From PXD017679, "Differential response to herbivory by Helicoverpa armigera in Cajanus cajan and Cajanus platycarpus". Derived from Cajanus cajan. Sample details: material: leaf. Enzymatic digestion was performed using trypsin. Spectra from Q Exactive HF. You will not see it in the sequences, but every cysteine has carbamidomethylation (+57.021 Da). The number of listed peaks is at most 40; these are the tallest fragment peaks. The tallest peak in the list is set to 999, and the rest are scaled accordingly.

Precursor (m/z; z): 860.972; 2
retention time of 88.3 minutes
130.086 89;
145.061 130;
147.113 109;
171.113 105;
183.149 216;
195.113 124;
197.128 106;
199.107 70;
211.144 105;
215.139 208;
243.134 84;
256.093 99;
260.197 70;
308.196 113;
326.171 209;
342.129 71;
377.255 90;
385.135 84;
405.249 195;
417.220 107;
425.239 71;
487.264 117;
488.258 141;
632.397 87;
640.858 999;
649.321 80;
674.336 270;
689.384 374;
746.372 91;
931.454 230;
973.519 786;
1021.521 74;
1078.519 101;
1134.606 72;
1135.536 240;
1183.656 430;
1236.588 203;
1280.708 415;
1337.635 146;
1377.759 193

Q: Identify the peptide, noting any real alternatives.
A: EITPPPIPEDLSTAIK, probability 0.99

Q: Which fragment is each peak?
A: 130.086: y1-NH3, 147.113: y1, 171.113: int(TP-CO), 183.149: int(PI-CO), 195.113: int(PP), 199.107: int(TP), 211.144: int(PI), 215.139: a2, 243.134: b2, 260.197: y2, 308.196: int(PPI), 326.171: b3-H2O, 342.129: int(PED), 405.249: int(PPPI), 487.264: y9++, 632.397: y6, 640.858: y12++, 649.321: int(PPIPED), 689.384: y13++, 973.519: y9, 1183.656: y11, 1280.708: y12, 1377.759: y13

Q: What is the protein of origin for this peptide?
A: ATP citrate synthase (KK1_038198, A0A151RDD5), residues 328 to 343.

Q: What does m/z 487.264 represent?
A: The annotation at m/z 487.264 is y9++, which stands for the last 9 residues (PEDLSTAIK), charge 2+.